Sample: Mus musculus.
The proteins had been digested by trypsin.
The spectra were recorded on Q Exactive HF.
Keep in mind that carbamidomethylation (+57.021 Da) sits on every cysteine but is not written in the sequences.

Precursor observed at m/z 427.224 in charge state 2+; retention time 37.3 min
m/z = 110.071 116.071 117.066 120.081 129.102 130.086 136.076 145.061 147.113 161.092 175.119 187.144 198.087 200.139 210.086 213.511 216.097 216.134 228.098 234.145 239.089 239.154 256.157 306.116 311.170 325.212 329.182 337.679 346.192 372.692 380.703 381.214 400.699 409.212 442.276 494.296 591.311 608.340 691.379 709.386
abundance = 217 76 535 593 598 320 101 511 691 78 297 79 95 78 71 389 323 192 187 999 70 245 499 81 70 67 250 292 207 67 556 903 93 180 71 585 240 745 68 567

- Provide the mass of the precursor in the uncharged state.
  Evaluating 2 × (m/z − 1.00728) gives 852.433 Da.

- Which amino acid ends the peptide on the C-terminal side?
  Residue: lysine (K).

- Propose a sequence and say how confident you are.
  {"GSTNLFSK": 0.99}

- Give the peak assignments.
  y2	234.145
y3	381.214
y5	608.340
y1	147.113
y1-H2O	129.102
imm(F)	120.081
y4	494.296
y6	709.386
a2	117.066
b2	145.061
int(TN)	216.097
y1-NH3	130.086
int(TNL)	329.182
y5-NH3	591.311
y6-H2O 2+	346.192
y2-H2O	216.134
b3-H2O	228.098
int(TN-H2O)	198.087
int(TNL-H2O)	311.170
y6-H2O	691.379

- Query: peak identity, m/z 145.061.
  The ion b2 gives the peak at m/z 145.061; it corresponds to the first 2 residues (GS), charge 1+.